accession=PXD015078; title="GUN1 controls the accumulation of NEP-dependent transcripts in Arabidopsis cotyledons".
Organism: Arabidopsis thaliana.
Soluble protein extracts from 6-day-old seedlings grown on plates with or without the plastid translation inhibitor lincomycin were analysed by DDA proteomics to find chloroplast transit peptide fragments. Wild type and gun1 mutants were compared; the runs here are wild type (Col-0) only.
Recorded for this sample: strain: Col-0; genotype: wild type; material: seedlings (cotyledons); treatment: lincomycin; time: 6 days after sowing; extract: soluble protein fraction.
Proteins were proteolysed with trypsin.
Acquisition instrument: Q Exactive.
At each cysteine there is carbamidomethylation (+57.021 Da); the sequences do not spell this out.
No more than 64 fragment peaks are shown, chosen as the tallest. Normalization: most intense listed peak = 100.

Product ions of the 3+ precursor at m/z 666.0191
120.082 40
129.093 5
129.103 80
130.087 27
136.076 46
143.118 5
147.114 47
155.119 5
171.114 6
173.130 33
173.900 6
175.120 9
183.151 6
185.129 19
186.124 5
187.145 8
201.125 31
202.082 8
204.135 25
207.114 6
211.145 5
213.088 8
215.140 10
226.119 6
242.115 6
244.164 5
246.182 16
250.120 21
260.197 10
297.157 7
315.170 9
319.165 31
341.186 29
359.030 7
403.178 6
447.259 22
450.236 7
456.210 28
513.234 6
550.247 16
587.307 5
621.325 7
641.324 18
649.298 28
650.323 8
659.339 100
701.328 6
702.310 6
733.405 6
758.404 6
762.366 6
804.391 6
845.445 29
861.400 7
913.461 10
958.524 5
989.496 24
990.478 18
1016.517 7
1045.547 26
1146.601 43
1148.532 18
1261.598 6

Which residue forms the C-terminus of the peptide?
It is lysine (K).

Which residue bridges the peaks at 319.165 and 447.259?
The step is 128.094; lysine (K) has residue mass 128.095 and matches it.

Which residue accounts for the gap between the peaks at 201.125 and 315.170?
The observed gap, 114.045, agrees with the residue mass of asparagine (N), 114.043.

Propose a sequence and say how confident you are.
1. ISNYGTTITSLSVPDKN[+0.9840]GK: confident

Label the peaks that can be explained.
147.114 is y1, 204.135 is y2, 319.165 is y3, 447.259 is y4, 659.339 is y6, 758.404 is y7, 845.445 is y8, 958.524 is y9, 1045.547 is y10, 1146.601 is y11, 201.125 is b2, 315.170 is b3, 129.103 is y1-H2O, 130.087 is y1-NH3, 186.124 is y2-H2O, 641.324 is y6-H2O, 297.157 is b3-H2O, 173.130 is a2, 187.145 is int. TI-CO, 202.082 is int. SN, 213.088 is int. PD, 215.140 is int. TI, 341.186 is int. PDK, 456.210 is int. PDKN[+0.9840], 513.234 is int. PDKN[+0.9840]G, 136.076 is Imm-Y

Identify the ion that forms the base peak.
You are looking at y6 at m/z 659.339, which corresponds to the last 6 residues (PDKNGK), charge 1+.

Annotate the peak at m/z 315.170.
m/z: 315.170 | Ion: b3 | Description: the first 3 residues (ISN), charge 1+

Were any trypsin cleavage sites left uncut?
Yes, 1; the enzyme did not cut after K16.

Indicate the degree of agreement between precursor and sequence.
With a calculated m/z of 666.0126, the error comes to +9.7 ppm.